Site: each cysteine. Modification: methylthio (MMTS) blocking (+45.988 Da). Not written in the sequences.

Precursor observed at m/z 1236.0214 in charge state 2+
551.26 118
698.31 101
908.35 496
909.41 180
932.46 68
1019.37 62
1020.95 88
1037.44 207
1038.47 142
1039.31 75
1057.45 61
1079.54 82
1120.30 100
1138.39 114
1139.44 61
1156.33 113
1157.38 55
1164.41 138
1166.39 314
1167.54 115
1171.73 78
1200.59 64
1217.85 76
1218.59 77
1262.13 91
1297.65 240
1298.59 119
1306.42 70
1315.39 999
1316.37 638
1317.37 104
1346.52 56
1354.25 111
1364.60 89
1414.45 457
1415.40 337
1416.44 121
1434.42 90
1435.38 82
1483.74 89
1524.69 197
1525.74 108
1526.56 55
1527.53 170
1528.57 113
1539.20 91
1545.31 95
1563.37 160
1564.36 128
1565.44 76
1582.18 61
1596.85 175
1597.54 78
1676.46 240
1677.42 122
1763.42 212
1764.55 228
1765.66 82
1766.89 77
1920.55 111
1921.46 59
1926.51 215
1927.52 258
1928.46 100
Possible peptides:
1. TTDAGVYSCIVCEEPLFSSETK	0.99
Mods: only the fixed ones
Share of listed intensity explained: 69%
Bonds covered: 11 of 21
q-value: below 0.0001
Protein match: Peptide-methionine (R)-S-oxide reductase (BEMITA_LOCUS6221, A0A9P0A9Q0)
Species: Bemisia tabaci
Measured neutral mass: 2470.028 Da
Order not shown by the fragments: T1-V6, P15-L16, S18-K22
Peaks accounted for: y11 (1315.39); y11 iso1 (1316.37); y8 (908.35); y12 (1414.45); y12 iso1 (1415.40); y10 (1166.39); y16 iso1 (1927.52); y14 (1676.46); y15 iso1 (1764.55); y16 (1926.51); y15 (1763.42); y9 (1037.44); y8 iso1 (909.41); y13 (1527.53); b14 (1563.37); y9 iso1 (1038.47); b14 iso1 (1564.36); y14 iso1 (1677.42); y5 (551.26); y10 iso1 (1167.54); b11-18 (1138.39); y13 iso1 (1528.57); b11 (1156.33); b17 (1920.55); y6 (698.31); b14-18 (1545.31); b13 (1434.42); b13 iso1 (1435.38); y9-18 (1019.37); b10 (1057.45); b11-18 iso1 (1139.44); b17 iso1 (1921.46); b11 iso1 (1157.38)

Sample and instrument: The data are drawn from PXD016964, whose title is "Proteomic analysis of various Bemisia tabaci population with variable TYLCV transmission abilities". Organism(s): Bemisia tabaci. Recorded for this sample: material: whole adult insects; medium: cotton seedlings. Proteolysis: trypsin. What were the spectra measured on? LTQ Orbitrap Velos. Fragment masses are of low resolution, good to about 0.5 m/z.